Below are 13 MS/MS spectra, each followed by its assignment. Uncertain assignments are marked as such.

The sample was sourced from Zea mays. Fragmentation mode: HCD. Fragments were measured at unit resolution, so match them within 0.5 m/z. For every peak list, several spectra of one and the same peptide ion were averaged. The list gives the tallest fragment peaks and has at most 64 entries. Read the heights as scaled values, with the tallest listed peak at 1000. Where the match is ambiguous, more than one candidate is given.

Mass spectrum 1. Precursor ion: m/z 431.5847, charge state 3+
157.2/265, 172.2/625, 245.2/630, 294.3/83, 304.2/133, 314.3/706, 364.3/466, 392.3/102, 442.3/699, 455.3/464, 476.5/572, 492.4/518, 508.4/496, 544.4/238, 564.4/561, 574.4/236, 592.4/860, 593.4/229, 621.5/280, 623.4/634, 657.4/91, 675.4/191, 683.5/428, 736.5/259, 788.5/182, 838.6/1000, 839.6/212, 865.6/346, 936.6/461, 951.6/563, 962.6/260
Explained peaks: 314.3 -> a3+, 455.3 -> b4+, 476.5 -> y8++, 508.4 -> b9-H2O++, 592.4 -> b5+, 593.4 -> b5+ 13C, 838.6 -> y7+, 839.6 -> y7+ 13C, 951.6 -> y8+, 962.6 -> b8+
Shortlist:
#1 PMILHQIEALK (90%)
Elemental formula: C59H101N15O15S

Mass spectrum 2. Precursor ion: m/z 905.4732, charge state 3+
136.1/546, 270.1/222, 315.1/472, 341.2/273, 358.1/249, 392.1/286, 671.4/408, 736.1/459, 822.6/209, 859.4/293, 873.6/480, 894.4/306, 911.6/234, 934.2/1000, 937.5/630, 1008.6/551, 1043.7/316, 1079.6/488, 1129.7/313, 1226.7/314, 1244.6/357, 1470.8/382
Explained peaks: 315.1 -> b4+, 341.2 -> y6++, 358.1 -> a5+, 671.4 -> b15++, 736.1 -> y14++, 894.4 -> b10+, 937.5 -> y9+, 1008.6 -> y10+, 1043.7 -> y20++, 1079.6 -> y11+, 1129.7 -> y22++, 1226.7 -> y12+, 1244.6 -> b14+, 1470.8 -> y14+
Shortlist:
#1 N(+0.98)GAAAADGHKPGPVPFFAAGISSVLHPK (90%)
Elemental formula: C124H188N34O35

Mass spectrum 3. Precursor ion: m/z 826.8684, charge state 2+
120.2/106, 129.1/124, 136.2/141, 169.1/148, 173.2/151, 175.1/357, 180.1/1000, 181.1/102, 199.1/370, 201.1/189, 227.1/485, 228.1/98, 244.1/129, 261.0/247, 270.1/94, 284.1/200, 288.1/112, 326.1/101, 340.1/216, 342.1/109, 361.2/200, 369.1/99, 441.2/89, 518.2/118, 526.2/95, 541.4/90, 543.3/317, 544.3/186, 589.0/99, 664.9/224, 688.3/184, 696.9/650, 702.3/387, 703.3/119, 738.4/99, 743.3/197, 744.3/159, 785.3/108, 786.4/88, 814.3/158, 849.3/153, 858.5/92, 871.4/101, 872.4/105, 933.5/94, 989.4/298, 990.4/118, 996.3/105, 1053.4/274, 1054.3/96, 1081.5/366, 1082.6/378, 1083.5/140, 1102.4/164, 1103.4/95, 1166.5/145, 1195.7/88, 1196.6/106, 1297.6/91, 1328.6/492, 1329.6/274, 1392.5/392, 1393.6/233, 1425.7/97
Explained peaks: 120.2 -> Imm-F, 175.1 -> y1+, 261.0 -> b2+, 340.1 -> b3-H2O+, 361.2 -> y3+, 696.9 -> y12++, 702.3 -> y6+, 703.3 -> y6+ 13C, 849.3 -> y7+, 933.5 -> b8-H2O+, 996.3 -> y8+, 1053.4 -> y9+, 1054.3 -> y9+ 13C, 1166.5 -> y10+, 1392.5 -> y12+, 1393.6 -> y12+ 13C
Shortlist:
#1 LM(+15.99)PELGFM(+15.99)PEDADR (99%)
Elemental formula: C70H109N17O25S2

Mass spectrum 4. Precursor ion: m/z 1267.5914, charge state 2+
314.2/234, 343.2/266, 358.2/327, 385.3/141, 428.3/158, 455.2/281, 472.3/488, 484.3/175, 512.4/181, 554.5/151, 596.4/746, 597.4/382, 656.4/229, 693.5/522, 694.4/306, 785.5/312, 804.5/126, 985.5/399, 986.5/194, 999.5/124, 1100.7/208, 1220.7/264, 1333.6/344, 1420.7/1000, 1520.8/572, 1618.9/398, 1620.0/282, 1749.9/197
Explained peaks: 343.2 -> b3+, 455.2 -> b4-NH3+, 472.3 -> b4+, 656.4 -> b6+, 693.5 -> y7+, 694.4 -> y7+ 13C, 785.5 -> b7+, 804.5 -> y8-H2O+, 985.5 -> y9+, 986.5 -> y9+ 13C, 1333.6 -> y12+, 1420.7 -> y13+, 1618.9 -> y15+, 1620.0 -> y15+ 13C, 1749.9 -> y16+
Shortlist:
#1 LNDELAEMVVSNSFYEAEAGAFK (90%)
Elemental formula: C112H168N26O39S

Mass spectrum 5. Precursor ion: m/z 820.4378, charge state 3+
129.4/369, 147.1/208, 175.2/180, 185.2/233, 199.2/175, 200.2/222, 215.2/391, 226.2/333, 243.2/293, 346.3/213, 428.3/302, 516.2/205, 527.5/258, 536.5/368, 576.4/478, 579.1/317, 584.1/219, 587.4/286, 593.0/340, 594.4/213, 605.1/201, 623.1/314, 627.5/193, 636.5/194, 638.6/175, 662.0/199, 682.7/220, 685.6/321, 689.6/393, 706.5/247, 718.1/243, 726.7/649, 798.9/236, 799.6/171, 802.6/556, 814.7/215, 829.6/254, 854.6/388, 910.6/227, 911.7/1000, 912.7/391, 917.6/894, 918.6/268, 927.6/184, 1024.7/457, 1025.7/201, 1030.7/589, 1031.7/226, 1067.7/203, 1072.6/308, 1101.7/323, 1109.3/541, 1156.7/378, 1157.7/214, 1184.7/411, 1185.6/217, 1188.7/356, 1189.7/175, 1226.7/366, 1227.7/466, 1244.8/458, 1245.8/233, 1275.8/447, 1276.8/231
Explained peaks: 147.1 -> y1+, 215.2 -> a2+, 243.2 -> b2+, 346.3 -> y3+, 516.2 -> y9++, 536.5 -> b10++, 576.4 -> y5+, 584.1 -> b11-H2O++, 587.4 -> b5+, 593.0 -> b11++ or y17+++, 627.5 -> b12-H2O++, 636.5 -> b12++, 638.6 -> y12++, 689.6 -> y6+, 706.5 -> b14-H2O++ or y20+++, 802.6 -> y7+, 814.7 -> p-H2O+++, 829.6 -> b16++, 917.6 -> y8+, 918.6 -> y8+ 13C, 927.6 -> b8+, 1030.7 -> y9+, 1031.7 -> y9+ 13C, 1101.7 -> y10+, 1109.3 -> y21++, 1184.7 -> b11+, 1185.6 -> b11+ 13C, 1188.7 -> y11+, 1189.7 -> y11+ 13C, 1275.8 -> y12+, 1276.8 -> y12+ 13C
Shortlist:
#1 LETSRPENSGLSSALDLLTEAKK (99%)
Elemental formula: C104H179N29O39

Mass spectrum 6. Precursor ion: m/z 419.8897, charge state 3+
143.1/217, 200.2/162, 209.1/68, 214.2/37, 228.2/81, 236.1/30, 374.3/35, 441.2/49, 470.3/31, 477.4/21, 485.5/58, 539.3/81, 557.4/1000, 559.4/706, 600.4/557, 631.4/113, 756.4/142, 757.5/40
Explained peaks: 200.2 -> a2+, 228.2 -> b2+, 539.3 -> b5-H2O+, 557.4 -> b5+, 559.4 -> y5+, 756.4 -> b8+, 757.5 -> b8+ 13C
Shortlist:
#1 RAEEAAAGLDVR (90%)
Elemental formula: C51H88N18O19

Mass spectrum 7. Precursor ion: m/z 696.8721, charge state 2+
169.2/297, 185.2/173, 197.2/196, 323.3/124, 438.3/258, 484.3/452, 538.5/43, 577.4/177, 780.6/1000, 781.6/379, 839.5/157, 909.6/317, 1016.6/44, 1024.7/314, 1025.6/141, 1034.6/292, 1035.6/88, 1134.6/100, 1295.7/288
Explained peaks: 484.3 -> b5+, 538.5 -> y5-NH3+, 780.6 -> y7+, 781.6 -> y7+ 13C, 909.6 -> y8+, 1016.6 -> b10-H2O+, 1024.7 -> y9+, 1025.6 -> y9+ 13C, 1034.6 -> b10+, 1035.6 -> b10+ 13C, 1295.7 -> y12+
Shortlist:
#1 PGVDDEPQPVVLK (90%)
Elemental formula: C62H101N15O21

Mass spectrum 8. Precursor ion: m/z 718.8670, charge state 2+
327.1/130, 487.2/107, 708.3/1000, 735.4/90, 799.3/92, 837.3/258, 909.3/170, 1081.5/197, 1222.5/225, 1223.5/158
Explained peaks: 708.3 -> y6+, 837.3 -> y7+, 1222.5 -> y12+, 1223.5 -> y12+ 13C
Shortlist:
#1 LTAATAAEPYDSVK (60%)

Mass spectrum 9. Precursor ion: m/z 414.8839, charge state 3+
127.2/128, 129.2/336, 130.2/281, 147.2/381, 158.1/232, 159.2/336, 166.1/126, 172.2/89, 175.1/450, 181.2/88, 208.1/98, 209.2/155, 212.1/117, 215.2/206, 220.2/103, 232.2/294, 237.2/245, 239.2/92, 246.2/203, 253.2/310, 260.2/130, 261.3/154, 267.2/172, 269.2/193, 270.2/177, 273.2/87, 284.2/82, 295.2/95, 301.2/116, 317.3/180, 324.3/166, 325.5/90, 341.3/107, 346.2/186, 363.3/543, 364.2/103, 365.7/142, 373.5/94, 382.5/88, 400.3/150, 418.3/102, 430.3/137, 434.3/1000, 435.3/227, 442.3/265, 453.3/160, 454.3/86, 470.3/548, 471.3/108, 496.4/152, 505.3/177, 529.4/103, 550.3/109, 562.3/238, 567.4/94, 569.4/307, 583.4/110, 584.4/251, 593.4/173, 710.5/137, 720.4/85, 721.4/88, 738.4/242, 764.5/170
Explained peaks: 158.1 -> y1-NH3+, 175.1 -> y1+, 215.2 -> y2-NH3+, 232.2 -> y2+, 253.2 -> y5++ or b2-NH3+, 284.2 -> b5++, 324.3 -> b3-NH3+, 341.3 -> b3+ or b6++, 346.2 -> y3-NH3+, 363.3 -> y3+, 364.2 -> y3+ 13C, 434.3 -> y4+, 435.3 -> y4+ 13C, 442.3 -> a4+, 453.3 -> b4-NH3+, 470.3 -> b4+, 471.3 -> b4+ 13C, 505.3 -> y5+, 550.3 -> b5-NH3+, 562.3 -> y6+, 567.4 -> b5+, 720.4 -> b7-H2O+, 738.4 -> b7+
Shortlist:
#1 LRAEPNGAAMGR (99%)
Elemental formula: C50H87N19O16S

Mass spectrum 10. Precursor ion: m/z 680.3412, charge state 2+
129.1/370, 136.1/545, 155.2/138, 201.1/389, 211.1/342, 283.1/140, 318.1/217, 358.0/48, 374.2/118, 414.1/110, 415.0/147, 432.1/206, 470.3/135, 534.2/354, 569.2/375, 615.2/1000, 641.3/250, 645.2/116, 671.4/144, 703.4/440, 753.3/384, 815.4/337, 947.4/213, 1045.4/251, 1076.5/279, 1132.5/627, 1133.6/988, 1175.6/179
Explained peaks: 129.1 -> y1-H2O+, 211.1 -> b2-NH3+, 615.2 -> y6+, 641.3 -> b6-NH3+, 671.4 -> p-H2O++, 815.4 -> y8+, 1045.4 -> y10+, 1132.5 -> y11+
Shortlist:
#1 LNSDDISPNVASK (90%)
Elemental formula: C56H94N16O23

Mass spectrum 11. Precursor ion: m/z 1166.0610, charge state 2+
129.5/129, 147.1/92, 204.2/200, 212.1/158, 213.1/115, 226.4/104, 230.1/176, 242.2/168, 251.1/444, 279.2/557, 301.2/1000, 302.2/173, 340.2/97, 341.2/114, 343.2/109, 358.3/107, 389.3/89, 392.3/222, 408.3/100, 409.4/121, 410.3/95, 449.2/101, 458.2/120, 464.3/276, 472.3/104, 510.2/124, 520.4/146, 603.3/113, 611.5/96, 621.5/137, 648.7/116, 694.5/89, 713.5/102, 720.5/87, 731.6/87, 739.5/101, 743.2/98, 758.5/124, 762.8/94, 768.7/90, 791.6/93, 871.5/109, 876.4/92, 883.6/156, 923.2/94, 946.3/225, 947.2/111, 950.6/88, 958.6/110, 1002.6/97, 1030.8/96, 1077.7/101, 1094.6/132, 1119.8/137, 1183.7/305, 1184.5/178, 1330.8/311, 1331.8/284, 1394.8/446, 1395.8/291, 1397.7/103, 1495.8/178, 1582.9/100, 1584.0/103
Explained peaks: 147.1 -> y1+, 204.2 -> y2+, 251.1 -> a2+, 279.2 -> b2+, 301.2 -> y3+, 392.3 -> b3+, 464.3 -> y4+, 520.4 -> b4+, 603.3 -> b5-H2O+, 611.5 -> y5+, 621.5 -> b5+, 758.5 -> y6+, 871.5 -> y7+, 958.6 -> y8+, 1183.7 -> y10+, 1184.5 -> y10+ 13C, 1394.8 -> y12+, 1395.8 -> y12+ 13C, 1495.8 -> y13+, 1582.9 -> y14+, 1584.0 -> y14+ 13C
Shortlist:
#1 MFIQTQSTPNPQSLM(+15.99)FYPGK (99%)
Elemental formula: C105H159N25O31S2

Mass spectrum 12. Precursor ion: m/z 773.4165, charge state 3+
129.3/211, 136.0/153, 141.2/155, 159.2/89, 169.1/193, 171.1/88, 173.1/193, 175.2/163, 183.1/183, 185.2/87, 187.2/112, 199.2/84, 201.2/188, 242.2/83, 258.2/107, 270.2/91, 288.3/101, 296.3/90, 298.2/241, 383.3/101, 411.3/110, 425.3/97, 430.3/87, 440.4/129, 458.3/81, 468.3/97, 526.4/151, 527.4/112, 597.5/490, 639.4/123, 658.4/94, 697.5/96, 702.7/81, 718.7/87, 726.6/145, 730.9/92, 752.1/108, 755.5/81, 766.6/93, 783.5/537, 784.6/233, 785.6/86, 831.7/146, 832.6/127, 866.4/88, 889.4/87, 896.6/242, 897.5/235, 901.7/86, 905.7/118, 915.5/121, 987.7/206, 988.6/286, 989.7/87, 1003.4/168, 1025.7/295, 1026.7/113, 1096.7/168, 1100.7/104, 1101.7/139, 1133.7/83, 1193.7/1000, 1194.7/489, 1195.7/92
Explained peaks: 175.2 -> y1+, 201.2 -> b2+, 288.3 -> y2+, 425.3 -> y3+, 526.4 -> y4+, 597.5 -> y11++, 639.4 -> y5+, 658.4 -> b7+, 702.7 -> y13++, 726.6 -> y6+, 730.9 -> y14++, 783.5 -> y7+, 784.6 -> y7+ 13C, 896.6 -> y8+, 915.5 -> b10+, 1003.4 -> y20++, 1025.7 -> y9+, 1026.7 -> y9+ 13C, 1096.7 -> y10+, 1193.7 -> y11+, 1194.7 -> y11+ 13C
Shortlist:
#1 LSLGGN(+0.98)DLSGPIPAELGSLTHLR (99%)
Elemental formula: C101H168N28O34

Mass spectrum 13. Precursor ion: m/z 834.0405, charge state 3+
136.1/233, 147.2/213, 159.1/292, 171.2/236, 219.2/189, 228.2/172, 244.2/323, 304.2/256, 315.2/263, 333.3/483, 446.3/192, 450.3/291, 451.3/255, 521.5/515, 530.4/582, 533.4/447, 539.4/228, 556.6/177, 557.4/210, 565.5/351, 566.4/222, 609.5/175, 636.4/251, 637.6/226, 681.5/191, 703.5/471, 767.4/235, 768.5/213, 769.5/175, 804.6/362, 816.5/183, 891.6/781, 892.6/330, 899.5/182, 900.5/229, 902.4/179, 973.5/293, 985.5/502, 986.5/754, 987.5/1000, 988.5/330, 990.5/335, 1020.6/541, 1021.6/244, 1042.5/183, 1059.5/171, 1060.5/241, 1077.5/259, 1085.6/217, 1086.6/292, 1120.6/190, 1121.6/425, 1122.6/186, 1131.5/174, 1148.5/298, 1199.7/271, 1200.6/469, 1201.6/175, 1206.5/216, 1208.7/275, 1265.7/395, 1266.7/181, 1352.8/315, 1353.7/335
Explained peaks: 147.2 -> y1+, 159.1 -> Imm-W, 244.2 -> b2+, 315.2 -> y2-H2O+, 333.3 -> y2+, 446.3 -> y3+, 533.4 -> y4+, 539.4 -> b10++, 609.5 -> b12-H2O++, 681.5 -> b14-H2O++, 703.5 -> y6+, 804.6 -> y7+, 891.6 -> y8+, 892.6 -> y8+ 13C, 899.5 -> b18++, 902.4 -> b8-NH3+, 973.5 -> b9-NH3+, 990.5 -> b9+, 1020.6 -> y9+, 1021.6 -> y9+ 13C, 1059.5 -> b10-H2O+, 1060.5 -> b10-NH3+, 1077.5 -> b10+, 1121.6 -> y10+, 1122.6 -> y10+ 13C, 1131.5 -> b11-NH3+, 1148.5 -> b11+, 1208.7 -> y11+, 1265.7 -> y12+, 1266.7 -> y12+ 13C, 1352.8 -> y13+, 1353.7 -> y13+ 13C
Shortlist:
#1 QDDDRDSSASASGSTESTGLSLWK (99%)
Elemental formula: C100H158N30O45